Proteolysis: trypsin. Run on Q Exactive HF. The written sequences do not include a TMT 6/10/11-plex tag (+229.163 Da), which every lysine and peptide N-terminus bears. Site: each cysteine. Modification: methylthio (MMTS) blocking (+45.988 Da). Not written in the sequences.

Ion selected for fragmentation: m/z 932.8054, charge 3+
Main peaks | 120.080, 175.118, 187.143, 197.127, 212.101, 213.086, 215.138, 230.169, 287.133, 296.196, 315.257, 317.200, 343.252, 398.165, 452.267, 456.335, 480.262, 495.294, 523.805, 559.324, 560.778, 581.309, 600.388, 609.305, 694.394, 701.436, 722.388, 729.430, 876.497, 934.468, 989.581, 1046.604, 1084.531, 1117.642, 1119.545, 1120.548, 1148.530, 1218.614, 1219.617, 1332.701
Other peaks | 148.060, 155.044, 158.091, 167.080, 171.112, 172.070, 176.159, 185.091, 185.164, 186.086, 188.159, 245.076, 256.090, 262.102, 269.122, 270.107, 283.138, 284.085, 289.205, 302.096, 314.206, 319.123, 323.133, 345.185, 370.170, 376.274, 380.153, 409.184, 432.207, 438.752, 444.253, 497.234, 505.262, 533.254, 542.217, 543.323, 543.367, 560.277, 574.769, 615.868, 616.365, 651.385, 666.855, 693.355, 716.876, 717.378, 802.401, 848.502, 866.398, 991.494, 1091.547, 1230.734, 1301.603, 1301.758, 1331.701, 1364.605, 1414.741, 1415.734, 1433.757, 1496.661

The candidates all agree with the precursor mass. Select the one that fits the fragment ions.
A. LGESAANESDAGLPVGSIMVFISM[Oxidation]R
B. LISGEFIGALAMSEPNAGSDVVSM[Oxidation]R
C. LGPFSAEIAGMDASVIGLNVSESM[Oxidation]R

Chosen: B (LISGEFIGALAMSEPNAGSDVVSM[Oxidation]R). b and y ions matched: 3 for A, 16 for B and 3 for C.

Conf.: confident, 99%
Annotation:
729.430 → b5
230.169 → cleaved tag
876.497 → b6
1148.530 → y11
120.080 → imm. F
1084.531 → y11-CH4SO
343.252 → b1
1117.642 → b9
456.335 → b2
701.436 → a5
315.257 → a1
989.581 → b7
600.388 → b4
1046.604 → b8
175.118 → y1
543.323 → y5-CH4SO
574.769 → y11++
848.502 → a6
543.367 → b3
409.184 → y3
345.185 → y3-CH4SO
802.401 → y8-CH4SO
1364.605 → y13
866.398 → y8
283.138 → int(PNA)
158.091 → y1-NH3
444.253 → y4-CH4SO
542.217 → int(PNAGSD)
1301.758 → b11